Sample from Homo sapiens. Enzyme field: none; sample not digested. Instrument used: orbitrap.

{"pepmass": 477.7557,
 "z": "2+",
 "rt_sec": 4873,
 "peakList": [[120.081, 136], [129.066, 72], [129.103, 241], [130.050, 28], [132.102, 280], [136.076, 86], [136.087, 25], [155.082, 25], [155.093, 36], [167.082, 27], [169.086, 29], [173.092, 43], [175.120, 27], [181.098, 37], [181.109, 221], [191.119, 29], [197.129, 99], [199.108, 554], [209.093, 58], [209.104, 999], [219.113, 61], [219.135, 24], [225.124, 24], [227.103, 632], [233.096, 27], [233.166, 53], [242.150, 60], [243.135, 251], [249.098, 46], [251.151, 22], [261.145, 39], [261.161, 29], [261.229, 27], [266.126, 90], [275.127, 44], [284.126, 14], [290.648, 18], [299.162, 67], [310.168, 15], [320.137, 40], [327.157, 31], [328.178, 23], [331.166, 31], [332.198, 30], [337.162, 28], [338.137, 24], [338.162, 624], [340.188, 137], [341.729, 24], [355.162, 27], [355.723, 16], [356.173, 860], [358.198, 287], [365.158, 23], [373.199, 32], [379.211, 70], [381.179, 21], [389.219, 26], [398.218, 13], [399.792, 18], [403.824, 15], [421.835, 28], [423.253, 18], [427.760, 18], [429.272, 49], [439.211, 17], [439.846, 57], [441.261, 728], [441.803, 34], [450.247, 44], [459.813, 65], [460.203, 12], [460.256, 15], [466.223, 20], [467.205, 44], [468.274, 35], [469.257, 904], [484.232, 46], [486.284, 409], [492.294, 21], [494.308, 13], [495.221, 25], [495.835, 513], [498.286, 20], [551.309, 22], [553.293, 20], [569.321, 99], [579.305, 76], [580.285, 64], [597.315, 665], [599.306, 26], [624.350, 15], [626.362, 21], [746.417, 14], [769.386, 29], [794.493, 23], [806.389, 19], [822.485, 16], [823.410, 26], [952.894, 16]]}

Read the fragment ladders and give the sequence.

The precursor, m/z 477.7557 with charge state 2+, has neutral mass 953.497 Da.

Beginning at water plus a proton (19.018), read the y ions from the C-terminus:
y1 132.102: +113.084 = L/I
y2 261.145: +129.043 = E
y3 358.198: +97.053 = P
y? 746.417: +388.219 = a gap (residues unknown)
Difference between MH+ and the last y ion: 208.09 = a gap that may be A + H (this step gives no order)

For the b series, read from the N-terminus and start from a proton (1.007):
b2 209.104: +208.097 = a gap that may be A + H (this step gives no order)
b3 356.173: +147.069 = F
b4 469.257: +113.084 = L/I
b5 597.315: +128.058 = Q
b7 823.410: +226.095 = a gap that may be E + P (this step gives no order)
Step from the final b ion to the whole peptide (MH+ - H2O): 113.08 = L/I

Putting the steps together: (208.097 Da)FLQPEL. This is not a full sequence. Mass does not tell L from I, so L stands for either.

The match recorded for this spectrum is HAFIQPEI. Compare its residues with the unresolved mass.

HA weighs 208.096, for the gap of 208.097.
Calculated mass 953.497 Da; observed 953.497 Da.

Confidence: 99%
Interpreted peaks:
120.08 F immonium
132.10 y1
181.11 a2
191.12 internal AF-CO
199.11 internal PE-CO
209.09 internal PE-H2O
209.10 b2
219.11 internal AF
227.10 internal PE
233.17 internal FI-CO
242.15 internal IQ
243.14 y2-H2O
261.15 y2
261.16 internal FI
290.65 b5-NH3^2+
299.16 b5^2+
328.18 a3
332.20 internal AFI
338.16 b3-H2O
340.19 y3-H2O
355.16 internal QPE
356.17 b3
358.20 y3
389.22 internal FIQ
441.26 a4
460.26 internal AFIQ
469.26 b4
569.32 a5
579.31 b5-H2O
580.29 b5-NH3
597.32 b5
746.42 y6
806.39 b7-NH3
823.41 b7